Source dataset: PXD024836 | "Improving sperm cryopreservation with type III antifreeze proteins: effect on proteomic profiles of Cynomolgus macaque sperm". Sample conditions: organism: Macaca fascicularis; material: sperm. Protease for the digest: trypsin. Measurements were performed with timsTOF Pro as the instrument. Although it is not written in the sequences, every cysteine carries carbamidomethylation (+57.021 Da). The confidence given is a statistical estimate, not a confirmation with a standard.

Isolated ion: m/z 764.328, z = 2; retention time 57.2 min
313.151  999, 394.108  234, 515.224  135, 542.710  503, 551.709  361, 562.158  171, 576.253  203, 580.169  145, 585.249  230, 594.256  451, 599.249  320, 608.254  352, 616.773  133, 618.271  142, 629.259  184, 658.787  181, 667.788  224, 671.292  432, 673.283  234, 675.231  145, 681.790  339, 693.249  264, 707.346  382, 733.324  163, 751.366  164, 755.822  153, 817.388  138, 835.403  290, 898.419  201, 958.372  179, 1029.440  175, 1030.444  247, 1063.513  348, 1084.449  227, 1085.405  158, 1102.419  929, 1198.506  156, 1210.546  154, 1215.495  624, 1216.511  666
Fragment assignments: y2 at 313.151, y6 at 707.346, y7 at 835.403, y9 at 1063.513, y10 at 1210.546, y11++ at 671.292, b5 at 580.169, b6 at 693.249, b8 at 958.372, b10 at 1102.419, b10++ at 551.709, b11 at 1215.495, b11++ at 608.254, b12++ at 681.790, y7-H2O at 817.388, b5-H2O at 562.158, b6-H2O at 675.231, b10-NH3 at 1085.405, b10-H2O++ at 542.710, b11-H2O++ at 599.249, b12-NH3++ at 673.283, precursor-NH3++ at 755.822, int(MM[+15.9949]D) at 394.108
Candidate peptides: {"GEMM[+15.9949]DLQHGSLFF": "98%"}
PTMs: oxidation on M4
Molecular formula: C67H98N16O21S2
Matched intensity: 67%
Termini: one end was not made by the enzyme
Order not fixed by the main ion series: G1-E2, G9-S10